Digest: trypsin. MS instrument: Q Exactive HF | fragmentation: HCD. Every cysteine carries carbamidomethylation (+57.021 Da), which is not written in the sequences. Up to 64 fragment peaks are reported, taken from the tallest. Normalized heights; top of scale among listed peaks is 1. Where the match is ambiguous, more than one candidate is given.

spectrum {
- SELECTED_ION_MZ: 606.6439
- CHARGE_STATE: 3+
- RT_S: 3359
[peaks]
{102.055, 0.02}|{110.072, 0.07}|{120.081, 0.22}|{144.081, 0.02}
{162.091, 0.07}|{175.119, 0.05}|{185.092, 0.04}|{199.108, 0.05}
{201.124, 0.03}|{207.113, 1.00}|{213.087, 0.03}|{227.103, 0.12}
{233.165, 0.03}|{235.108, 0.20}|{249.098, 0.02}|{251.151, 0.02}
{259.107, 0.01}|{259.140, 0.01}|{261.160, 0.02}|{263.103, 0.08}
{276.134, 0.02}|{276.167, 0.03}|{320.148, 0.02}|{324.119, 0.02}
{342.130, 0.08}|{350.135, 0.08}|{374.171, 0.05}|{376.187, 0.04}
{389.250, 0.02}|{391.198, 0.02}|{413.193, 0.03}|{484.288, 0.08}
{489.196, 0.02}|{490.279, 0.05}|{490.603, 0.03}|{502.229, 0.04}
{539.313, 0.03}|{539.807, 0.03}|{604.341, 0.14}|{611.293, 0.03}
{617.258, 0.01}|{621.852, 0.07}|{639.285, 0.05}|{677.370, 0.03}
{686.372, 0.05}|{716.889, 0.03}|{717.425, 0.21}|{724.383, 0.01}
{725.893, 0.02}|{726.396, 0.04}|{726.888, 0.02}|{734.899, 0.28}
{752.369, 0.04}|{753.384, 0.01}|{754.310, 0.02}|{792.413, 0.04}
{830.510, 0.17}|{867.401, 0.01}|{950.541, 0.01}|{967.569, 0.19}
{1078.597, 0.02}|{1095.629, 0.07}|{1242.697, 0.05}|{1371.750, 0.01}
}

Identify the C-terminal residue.
Arginine, i.e. R.

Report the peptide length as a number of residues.
15 residues long.

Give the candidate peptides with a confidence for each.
{"SFDPEFQHLLNTITR": "99%"}

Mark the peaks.
102.055 = imm. E, 110.072 = imm. H, 120.081 = imm. F, 175.119 = y1, 185.092 = internal DP-CO, 199.108 = internal PE-CO, 207.113 = a2, 213.087 = internal DP, 227.103 = internal PE, 235.108 = b2, 251.151 = internal HL, 259.140 = y2-NH3, 263.103 = internal FD, 276.134 = internal FQ, 276.167 = y2, 324.119 = internal DPE-H2O, 342.130 = internal DPE, 350.135 = b3, 374.171 = internal PEF, 389.250 = y3, 413.193 = internal FQH, 484.288 = y8++, 489.196 = internal FDPE, 502.229 = internal PEFQ, 539.313 = y9-H2O++, 539.807 = y9-NH3++, 604.341 = y5, 621.852 = y10++, 639.285 = internal PEFQH, 677.370 = y11-H2O++, 686.372 = y11++, 717.425 = y6, 725.893 = y12-H2O++, 734.899 = y12++, 752.369 = internal PEFQHL, 792.413 = y13++, 830.510 = y7, 950.541 = y8-NH3, 967.569 = y8, 1078.597 = y9-NH3, 1095.629 = y9, 1242.697 = y10, 1371.750 = y11

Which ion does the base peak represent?
The ion a2 gives the peak at m/z 207.113; it corresponds to the first 2 residues (SF), charge 1+, minus CO.

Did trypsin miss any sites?
Zero missed sites.